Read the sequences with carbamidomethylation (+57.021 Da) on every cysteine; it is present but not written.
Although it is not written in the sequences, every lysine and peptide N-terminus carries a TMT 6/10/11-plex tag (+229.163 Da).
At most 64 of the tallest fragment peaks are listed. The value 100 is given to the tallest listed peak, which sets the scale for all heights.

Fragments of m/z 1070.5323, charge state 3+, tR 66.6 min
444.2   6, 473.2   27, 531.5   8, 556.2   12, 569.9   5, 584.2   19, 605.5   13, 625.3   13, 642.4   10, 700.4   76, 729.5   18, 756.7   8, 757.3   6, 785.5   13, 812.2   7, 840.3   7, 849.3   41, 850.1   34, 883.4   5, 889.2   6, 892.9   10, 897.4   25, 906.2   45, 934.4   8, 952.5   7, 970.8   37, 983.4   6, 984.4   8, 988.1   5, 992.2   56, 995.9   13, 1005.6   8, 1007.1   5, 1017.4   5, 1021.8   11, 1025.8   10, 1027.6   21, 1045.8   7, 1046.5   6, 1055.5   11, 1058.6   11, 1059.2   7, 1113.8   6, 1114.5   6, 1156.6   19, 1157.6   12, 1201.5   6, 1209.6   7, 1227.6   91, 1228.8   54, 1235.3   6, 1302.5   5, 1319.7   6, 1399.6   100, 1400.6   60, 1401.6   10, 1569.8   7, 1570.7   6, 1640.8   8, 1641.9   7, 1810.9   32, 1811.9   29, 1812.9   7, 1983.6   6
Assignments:
mz,ion
473.2,y2
1114.5,y7
1201.5,y8
1302.5,y9
1399.6,y10
700.4,y10^2
1569.8,y12
785.5,y12^2
892.9,y14^2
992.2,y16^2
1027.6,y17^2
444.2,b2
531.5,b3
729.5,b5
897.4,b7
984.4,b8
1055.5,b9
1156.6,b10
1227.6,b11
1640.8,b15
1810.9,b17
906.2,b17^2
1235.3,b23^2
556.2,y3-H3PO4
934.4,y15-H2O^2
1209.6,b11-H2O
995.9,b19-H2O^2
756.7,b14^2 or y11^2
849.3,y13^2 or b16^2
1157.6,b10 13C
1228.8,b11 13C
1400.6,y10 13C
1570.7,y12 13C
1641.9,b15 13C
1811.9,b17 13C
Peptide matches:
* TLSPTPASATAPTSQGIPTSDEEST(ph)PK 0.75
* TLSPTPASATAPTSQGIPTSDEES(ph)TPK 0.20
Same sequence; the site is what is uncertain.
Protein's organism: Homo sapiens
Measured neutral mass: 3208.575 Da

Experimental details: Species of origin: Homo sapiens. Experimental condition: strain: HEK293T; material: cells; extract: phosphopeptide enrichment (Fe-NTA); fraction: 5. Proteolysis: trypsin. Acquired on Orbitrap Fusion Lumos with CID. Fragment masses are of low resolution, good to about 0.5 m/z.